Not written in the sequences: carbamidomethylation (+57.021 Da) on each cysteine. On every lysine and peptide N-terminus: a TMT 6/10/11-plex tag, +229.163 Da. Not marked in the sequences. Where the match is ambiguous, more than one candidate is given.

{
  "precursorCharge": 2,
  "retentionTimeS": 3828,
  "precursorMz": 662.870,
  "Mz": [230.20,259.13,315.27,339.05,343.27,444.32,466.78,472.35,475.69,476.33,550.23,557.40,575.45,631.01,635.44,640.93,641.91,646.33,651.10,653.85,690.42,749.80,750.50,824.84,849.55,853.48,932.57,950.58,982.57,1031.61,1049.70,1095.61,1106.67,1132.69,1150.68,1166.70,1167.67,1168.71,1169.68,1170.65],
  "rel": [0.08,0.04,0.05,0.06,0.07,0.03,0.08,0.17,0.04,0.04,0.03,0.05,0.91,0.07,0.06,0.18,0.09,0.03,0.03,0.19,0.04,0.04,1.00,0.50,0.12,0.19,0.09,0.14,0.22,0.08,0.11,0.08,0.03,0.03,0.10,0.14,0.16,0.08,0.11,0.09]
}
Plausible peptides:
1) LEYDVTVTR [99%]
Modified residues: only the fixed ones
Monoisotopic mass: 1323.7237 Da
Share of listed intensity explained: 66%
Bonds covered: 8 of 8
Measured neutral mass: 1323.725 Da
Stretches of unproven order: none
Fragment assignments:
- 750.50: b4
- 575.45: y5
- 982.57: y8
- 853.48: y7
- 653.85: precursor-H2O++
- 472.35: b2
- 950.58: b6
- 849.55: b5
- 1049.70: b7
- 1150.68: b8
- 932.57: b6-H2O
- 1031.61: b7-H2O
- 343.27: b1
- 635.44: b3
- 557.40: y5-H2O
- 315.27: a1
- 690.42: y6
- 476.33: y4
- 259.13: y2-NH3
- 444.32: a2
- 1132.69: b8-H2O

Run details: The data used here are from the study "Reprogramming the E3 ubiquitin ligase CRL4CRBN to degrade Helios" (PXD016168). The biological source of the sample is Homo sapiens. Digested with trypsin. Note that the data were acquired on Orbitrap Fusion Lumos with CID fragmentation. Low-resolution MS/MS; allow 0.5 m/z on fragment masses.